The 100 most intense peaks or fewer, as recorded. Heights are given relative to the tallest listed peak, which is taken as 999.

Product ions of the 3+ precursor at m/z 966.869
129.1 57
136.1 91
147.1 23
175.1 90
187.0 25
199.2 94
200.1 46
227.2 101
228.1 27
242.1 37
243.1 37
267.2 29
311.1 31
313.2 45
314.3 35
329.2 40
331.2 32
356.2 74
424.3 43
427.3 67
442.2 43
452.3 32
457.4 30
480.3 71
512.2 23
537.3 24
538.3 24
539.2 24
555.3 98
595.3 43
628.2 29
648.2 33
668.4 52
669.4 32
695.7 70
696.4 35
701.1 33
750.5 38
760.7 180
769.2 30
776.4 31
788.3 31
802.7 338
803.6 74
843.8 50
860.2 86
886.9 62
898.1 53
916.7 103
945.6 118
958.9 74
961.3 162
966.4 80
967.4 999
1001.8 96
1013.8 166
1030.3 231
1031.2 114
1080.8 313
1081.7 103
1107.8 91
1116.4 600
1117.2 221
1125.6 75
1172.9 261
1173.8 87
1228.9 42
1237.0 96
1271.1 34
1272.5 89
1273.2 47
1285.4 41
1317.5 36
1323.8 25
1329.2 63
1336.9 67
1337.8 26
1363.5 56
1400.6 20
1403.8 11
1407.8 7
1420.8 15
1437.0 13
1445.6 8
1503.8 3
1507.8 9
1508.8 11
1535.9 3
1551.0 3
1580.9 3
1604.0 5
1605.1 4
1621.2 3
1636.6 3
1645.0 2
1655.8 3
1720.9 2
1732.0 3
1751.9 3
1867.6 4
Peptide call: LLEAQIATGGIIDPVHSHRVPVDVAYK, 99%
PTMs: none; Cleavages seen: 14 of 26; Source protein: Plectin (Plec, Q9QXS1); Residues: 2949-2975; Observed mass: 2897.585 Da; Residues whose order the peaks leave open: G10-I11, P14-V22, V24-Y26
Fragment assignments:
mz,ion
147.1,y1
480.3,y4
595.3,y5
1604.0,y14
802.7,y14^2
860.2,y15^2
916.7,y16^2
1001.8,y18^2
1030.3,y19^2
1080.8,y20^2
1116.4,y21^2
1172.9,y22^2
1237.0,y23^2
1272.5,y24^2
1336.9,y25^2
227.2,b2
356.2,b3
427.3,b4
555.3,b5
668.4,b6
648.2,b13^2
129.1,y1-18
537.3,b5-18
199.2,a2
136.1,imm. Y
1605.1,y14 iso1

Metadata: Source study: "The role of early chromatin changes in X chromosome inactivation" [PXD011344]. Taxonomy: Mus musculus. The study examines the order of chromatin and transcription changes during X chromosome loss of activity, induced by doxycycline-driven Xist expression in female mouse embryonic stem cells. To find HDAC3 interaction partners, anti-FLAG immunoprecipitations from endogenously 3xFLAG-tagged HDAC3 cells were compared with untagged parental cells by label-free mass spectrometry, in five replicates each. Sample conditions: strain: TX1072 female embryonic stem cell line or derived clone; material: embryonic stem cell nuclear extract; extract: anti-FLAG immunoprecipitation, on-bead digest. The proteins underwent trypsin digestion. Fragmentation: HCD; instrument: Orbitrap Fusion. Low-resolution MS/MS; allow 0.5 m/z on fragment masses.